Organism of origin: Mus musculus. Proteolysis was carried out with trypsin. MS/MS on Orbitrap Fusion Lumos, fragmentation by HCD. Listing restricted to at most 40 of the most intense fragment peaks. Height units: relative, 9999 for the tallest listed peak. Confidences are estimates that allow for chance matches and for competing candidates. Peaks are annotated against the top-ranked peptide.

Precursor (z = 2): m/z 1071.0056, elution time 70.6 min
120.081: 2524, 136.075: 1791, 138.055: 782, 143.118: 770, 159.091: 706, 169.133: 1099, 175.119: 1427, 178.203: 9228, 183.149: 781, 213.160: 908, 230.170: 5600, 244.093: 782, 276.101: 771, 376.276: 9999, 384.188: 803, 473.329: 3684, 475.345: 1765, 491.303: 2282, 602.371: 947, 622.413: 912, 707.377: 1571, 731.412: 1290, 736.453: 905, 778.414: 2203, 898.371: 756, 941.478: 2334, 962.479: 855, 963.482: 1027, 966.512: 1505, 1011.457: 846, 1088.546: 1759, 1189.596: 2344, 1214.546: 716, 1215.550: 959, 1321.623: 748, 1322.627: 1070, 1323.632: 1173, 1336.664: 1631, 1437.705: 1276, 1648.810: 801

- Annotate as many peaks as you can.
  376.276 (y1), 491.303 (y2), 707.377 (y4), 778.414 (y5), 941.478 (y6), 1088.546 (y7), 1189.596 (y8), 1336.664 (y9), 1437.705 (y10), 1648.810 (y12-CH4SO), 276.101 (internal-M[Oxidation]Q), 120.081 (imm. F), 136.075 (imm. Y), 230.170 (tag ion)

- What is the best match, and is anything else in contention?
  AGSNVM[Oxidation]QTFTFYASEDK[TMT6plex] - 99%